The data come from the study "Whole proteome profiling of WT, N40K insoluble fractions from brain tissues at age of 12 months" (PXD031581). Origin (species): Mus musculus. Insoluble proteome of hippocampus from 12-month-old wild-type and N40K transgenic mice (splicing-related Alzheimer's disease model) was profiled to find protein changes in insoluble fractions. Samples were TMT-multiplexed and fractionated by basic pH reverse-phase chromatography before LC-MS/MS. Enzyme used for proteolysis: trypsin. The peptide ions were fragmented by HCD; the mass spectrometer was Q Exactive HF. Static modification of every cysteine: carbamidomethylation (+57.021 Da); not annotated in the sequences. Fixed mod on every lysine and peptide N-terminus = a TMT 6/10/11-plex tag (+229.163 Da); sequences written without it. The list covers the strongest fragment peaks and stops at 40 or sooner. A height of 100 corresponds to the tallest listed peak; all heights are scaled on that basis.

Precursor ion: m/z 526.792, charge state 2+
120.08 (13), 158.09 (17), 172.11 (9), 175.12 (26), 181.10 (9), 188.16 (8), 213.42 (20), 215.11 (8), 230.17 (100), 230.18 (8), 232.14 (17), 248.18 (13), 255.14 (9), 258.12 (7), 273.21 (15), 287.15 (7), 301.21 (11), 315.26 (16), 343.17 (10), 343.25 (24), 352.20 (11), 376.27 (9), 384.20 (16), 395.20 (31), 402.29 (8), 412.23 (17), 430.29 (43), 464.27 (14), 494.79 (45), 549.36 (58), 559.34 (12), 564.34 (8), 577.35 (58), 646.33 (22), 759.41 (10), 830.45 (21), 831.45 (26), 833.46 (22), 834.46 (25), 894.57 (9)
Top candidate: LSFPM(+15.99)GR
Confidence: near certain, 98%
Molecular formula: C44[13C]4H78N11[15N]O12S
Bonds covered: 5 of 6
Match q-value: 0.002
Precursor neutral mass: 1051.569 Da
Fragment annotation:
120.08 13 immonium F
158.09 17 y1-17
172.11 9 ?
175.12 26 y1
181.10 9 ?
188.16 8 ?
213.42 20 ?
215.11 8 y2-17
230.17 100 tag ion
230.18 8 ?
232.14 17 y2
248.18 13 ?
255.14 9 ?
258.12 7 ?
273.21 15 ?
287.15 7 ?
301.21 11 ?
315.26 16 a1
343.17 10 ?
343.25 24 b1
352.20 11 ?
376.27 9 ?
384.20 16 ?
395.20 31 ?
402.29 8 a2
412.23 17 y4-64
430.29 43 b2
464.27 14 ?
494.79 45 precursor-64^2
549.36 58 a3
559.34 12 b3-18
564.34 8 ?
577.35 58 b3
646.33 22 y6-64
759.41 10 ?
830.45 21 ?
831.45 26 ?
833.46 22 ?
834.46 25 ?
894.57 9 ?